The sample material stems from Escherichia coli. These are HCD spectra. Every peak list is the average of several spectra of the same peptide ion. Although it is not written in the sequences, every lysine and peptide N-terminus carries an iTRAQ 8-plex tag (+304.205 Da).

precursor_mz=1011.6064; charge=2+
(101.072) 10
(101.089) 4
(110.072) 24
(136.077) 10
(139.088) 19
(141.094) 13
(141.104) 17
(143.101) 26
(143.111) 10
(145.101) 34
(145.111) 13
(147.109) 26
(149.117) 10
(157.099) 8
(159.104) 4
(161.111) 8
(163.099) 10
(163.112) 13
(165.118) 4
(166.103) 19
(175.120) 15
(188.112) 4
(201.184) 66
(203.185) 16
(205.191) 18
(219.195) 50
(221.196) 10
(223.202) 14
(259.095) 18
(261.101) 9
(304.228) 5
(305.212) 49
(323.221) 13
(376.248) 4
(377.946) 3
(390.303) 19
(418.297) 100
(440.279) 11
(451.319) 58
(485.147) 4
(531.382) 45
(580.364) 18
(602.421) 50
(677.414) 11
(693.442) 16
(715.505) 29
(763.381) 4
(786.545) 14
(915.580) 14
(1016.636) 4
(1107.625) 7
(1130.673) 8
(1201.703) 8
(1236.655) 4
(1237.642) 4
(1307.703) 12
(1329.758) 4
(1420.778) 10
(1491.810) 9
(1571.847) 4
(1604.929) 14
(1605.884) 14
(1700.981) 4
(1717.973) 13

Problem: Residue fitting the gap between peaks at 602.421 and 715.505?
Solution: The match is leucine or isoleucine (L/I): gap 113.084, residue mass 113.084.

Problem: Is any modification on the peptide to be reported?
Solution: Negative.

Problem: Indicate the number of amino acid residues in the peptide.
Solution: Length: 13 residues.

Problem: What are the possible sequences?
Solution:
- ILALAETNAQLEK - 99%

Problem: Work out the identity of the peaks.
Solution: 101.072: imm Q, 305.212: tag ion, 390.303: a_1, 418.297: b_1, 451.319: y_1, 531.382: b_2, 580.364: y_2, 602.421: b_3, 693.442: y_3, 715.505: b_4, 786.545: b_5, 915.580: b_6, 1016.636: b_7, 1107.625: y_7, 1130.673: b_8, 1201.703: b_9, 1236.655: y_8, 1237.642: y_8+i, 1307.703: y_9, 1329.758: b_10, 1420.778: y_10, 1491.810: y_11, 1571.847: b_12, 1604.929: y_12

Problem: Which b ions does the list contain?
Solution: b1, b2, b3, b4, b5, b6, b7, b8, b9, b10 and b12.